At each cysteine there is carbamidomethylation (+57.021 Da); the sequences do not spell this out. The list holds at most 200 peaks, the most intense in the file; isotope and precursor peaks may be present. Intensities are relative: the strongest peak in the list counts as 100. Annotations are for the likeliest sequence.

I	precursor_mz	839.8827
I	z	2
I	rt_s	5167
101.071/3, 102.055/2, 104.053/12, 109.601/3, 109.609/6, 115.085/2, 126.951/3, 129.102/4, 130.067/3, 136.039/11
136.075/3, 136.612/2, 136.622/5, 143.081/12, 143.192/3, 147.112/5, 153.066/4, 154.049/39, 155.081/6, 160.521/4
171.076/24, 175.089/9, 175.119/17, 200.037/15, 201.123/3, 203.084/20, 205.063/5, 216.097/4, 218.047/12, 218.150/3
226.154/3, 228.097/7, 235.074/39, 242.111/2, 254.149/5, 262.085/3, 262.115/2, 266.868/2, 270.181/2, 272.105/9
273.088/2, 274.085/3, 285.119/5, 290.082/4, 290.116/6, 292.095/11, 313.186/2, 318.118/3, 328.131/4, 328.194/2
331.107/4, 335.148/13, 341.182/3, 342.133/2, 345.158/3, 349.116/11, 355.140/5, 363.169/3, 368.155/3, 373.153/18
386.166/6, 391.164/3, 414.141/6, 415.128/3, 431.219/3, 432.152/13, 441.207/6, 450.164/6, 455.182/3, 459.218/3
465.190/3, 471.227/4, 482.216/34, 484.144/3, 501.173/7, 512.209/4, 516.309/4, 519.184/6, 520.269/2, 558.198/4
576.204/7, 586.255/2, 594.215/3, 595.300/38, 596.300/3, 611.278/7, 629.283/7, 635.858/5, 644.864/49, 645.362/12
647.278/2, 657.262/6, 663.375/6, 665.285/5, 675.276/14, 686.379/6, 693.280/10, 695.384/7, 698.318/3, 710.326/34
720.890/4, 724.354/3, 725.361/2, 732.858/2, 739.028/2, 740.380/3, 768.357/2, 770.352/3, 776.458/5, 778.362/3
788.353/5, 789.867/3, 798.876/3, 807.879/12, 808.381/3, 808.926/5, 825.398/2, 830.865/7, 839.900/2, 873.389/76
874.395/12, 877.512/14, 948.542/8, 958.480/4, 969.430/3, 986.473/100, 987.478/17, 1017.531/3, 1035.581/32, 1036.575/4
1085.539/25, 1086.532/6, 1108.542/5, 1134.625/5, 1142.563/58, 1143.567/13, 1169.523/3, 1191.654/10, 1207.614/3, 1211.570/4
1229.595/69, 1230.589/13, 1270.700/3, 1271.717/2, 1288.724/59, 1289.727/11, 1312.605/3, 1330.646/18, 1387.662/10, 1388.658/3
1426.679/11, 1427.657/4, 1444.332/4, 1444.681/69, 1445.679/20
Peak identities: 986.47 -> y7; 873.39 -> y6; 1229.60 -> y10; 1444.68 -> y13; 1142.56 -> y9; 235.07 -> b2; 595.30 -> y4; 710.33 -> y5; 482.22 -> y3; 1085.54 -> y8; 171.08 -> b2-64; 1445.68 -> y13+i; 1330.65 -> y11; 175.12 -> y1; 987.48 -> y7+i; 675.28 -> b8-18; 1230.59 -> y10+i; 432.15 -> b5-18; 335.15 -> y2; 1143.57 -> y9+i; 874.40 -> y6+i; 807.88 -> precursor-64^2; 104.05 -> imm. M; 349.12 -> b4; 292.10 -> b3; 1426.68 -> y13-18; 1387.66 -> y12; 693.28 -> b8; 830.87 -> precursor-18^2; 228.10 -> b3-64; 576.20 -> b7-18; 629.28 -> b8-64; 450.16 -> b5; 519.18 -> b6-18; 386.17 -> b5-64; 788.35 -> b9-18; 665.29 -> a8; 205.06 -> int M[Oxidation]G; 285.12 -> b4-64; 216.10 -> int GGT; 331.11 -> b4-18; 1427.66 -> y13-17; 596.30 -> y4+i; 969.43 -> b10; 274.09 -> b3-18; 136.08 -> imm. Y; 465.19 -> y3-17; 808.38 -> precursor-64^2+i; 262.09 -> int M[Oxidation]GG; 594.22 -> b7; 318.12 -> y2-17; 1388.66 -> y12+i; 270.18 -> int GVI
Call: SM[Oxidation]GGTSGVIYDIFCR (prob. 99%)
Modifications: oxidation on M2
Molecular formula: C71H111N19O24S2
Calculated monoisotopic mass: 1677.7491 Da
Mass error: +1.1 ppm
Bond coverage: 13 of 14
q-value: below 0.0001
Taxon: Marchantia polymorpha
Observed mass: 1677.751 Da
Residues the ladder does not order: S1-M2
Probably mixed in: MASTPGVSATLFNALAK/2 at m/z 839.95, with 147.11 -> y1; 203.08 -> b2; 218.15 -> y2; 290.12 -> b3; 391.16 -> b4; 516.31 -> y5; 663.38 -> y6; 877.51 -> y8; 948.54 -> y9; 1035.58 -> y10; 1288.72 -> y13

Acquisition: The origin of the sample is Marchantia polymorpha. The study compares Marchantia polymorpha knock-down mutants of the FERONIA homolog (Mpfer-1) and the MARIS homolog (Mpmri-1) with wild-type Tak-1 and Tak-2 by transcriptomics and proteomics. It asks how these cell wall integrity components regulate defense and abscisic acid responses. The peptides result from digestion with trypsin. Peptides were fragmented with HCD and the spectra were recorded on Q Exactive Plus.